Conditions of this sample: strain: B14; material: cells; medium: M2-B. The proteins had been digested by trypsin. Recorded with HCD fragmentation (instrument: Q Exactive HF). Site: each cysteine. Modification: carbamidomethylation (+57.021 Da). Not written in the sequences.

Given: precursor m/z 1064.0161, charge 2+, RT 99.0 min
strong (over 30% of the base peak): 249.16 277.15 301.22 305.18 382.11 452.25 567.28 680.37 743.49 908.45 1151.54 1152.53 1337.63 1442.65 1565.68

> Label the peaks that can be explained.
mz,ion
249.16,a2
277.15,b2
305.18,y3
452.25,y4
567.28,y5
680.37,y6
908.45,y8
1151.54,y10
1337.63,y11
1565.68,y13

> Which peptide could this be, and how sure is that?
LYATLNNWNENNLDFTGK
Assignment confidence: strong

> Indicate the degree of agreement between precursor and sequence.
Against the calculated m/z of 1064.0107, the error is +5.1 ppm.

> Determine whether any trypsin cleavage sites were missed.
Zero.

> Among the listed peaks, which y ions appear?
y3, y4, y5, y6, y8, y10, y11 and y13.

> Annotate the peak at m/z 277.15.
The signal at m/z 277.15 is annotated b2: the first 2 residues (LY), charge 1+.